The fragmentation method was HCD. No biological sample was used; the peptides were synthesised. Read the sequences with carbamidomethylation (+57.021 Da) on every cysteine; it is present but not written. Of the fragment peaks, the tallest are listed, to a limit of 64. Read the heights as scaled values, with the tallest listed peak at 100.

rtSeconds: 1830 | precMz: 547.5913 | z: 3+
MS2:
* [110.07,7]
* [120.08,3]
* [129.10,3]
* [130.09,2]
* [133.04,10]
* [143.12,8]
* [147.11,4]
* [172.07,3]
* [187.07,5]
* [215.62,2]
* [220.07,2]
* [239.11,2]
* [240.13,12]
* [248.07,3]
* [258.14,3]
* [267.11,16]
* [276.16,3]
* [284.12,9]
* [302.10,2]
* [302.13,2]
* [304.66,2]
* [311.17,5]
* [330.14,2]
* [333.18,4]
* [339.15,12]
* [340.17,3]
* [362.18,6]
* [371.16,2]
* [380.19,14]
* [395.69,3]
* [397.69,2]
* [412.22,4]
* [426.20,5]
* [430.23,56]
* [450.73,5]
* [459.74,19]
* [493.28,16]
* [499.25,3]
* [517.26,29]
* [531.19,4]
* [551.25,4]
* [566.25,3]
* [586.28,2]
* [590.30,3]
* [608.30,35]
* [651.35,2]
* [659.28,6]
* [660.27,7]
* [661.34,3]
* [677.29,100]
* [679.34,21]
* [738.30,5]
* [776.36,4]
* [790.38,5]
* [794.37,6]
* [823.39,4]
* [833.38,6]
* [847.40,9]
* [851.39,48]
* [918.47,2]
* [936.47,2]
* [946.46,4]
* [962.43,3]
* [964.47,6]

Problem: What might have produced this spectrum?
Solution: HEILDADGICSPGEK, 0.99

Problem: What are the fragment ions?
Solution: 110.07 (immonium H) | 129.10 (y1-H2O) | 130.09 (y1-NH3) | 133.04 (immonium C(cam)) | 147.11 (y1) | 187.07 (int. DA) | 215.62 (y4++) | 220.07 (int. CS-CO) | 239.11 (a2) | 248.07 (int. CS) | 258.14 (y2-H2O) | 267.11 (b2) | 276.16 (y2) | 284.12 (int. PGE) | 302.10 (int. DAD) | 304.66 (b5++) | 330.14 (y6-H2O++) | 333.18 (y3) | 339.15 (y6++) | 340.17 (b6++) | 362.18 (b3-H2O) | 371.16 (int. SPGE) | 380.19 (b3) | 395.69 (y7++) | 397.69 (b7++) | 412.22 (y4-H2O) | 426.20 (b8++) | 430.23 (y4) | 493.28 (b4) | 499.25 (y5-H2O) | 517.26 (y5) | 590.30 (b5-H2O) | 608.30 (b5) | 651.35 (a6) | 659.28 (y6-H2O) | 660.27 (y6-NH3) | 677.29 (y6) | 679.34 (b6) | 776.36 (b7-H2O) | 790.38 (y7) | 794.37 (b7) | 823.39 (a8) | 833.38 (b8-H2O) | 847.40 (y8) | 851.39 (b8) | 936.47 (a9) | 946.46 (b9-H2O) | 962.43 (y9) | 964.47 (b9)

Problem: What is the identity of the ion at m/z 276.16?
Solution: m/z 276.16 = y2; the last 2 residues (EK), charge 1+.

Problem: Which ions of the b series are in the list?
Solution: b2, b3, b4, b5, b6, b7, b8 and b9.

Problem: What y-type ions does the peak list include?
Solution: y1, y2, y3, y4, y5, y6, y7, y8 and y9.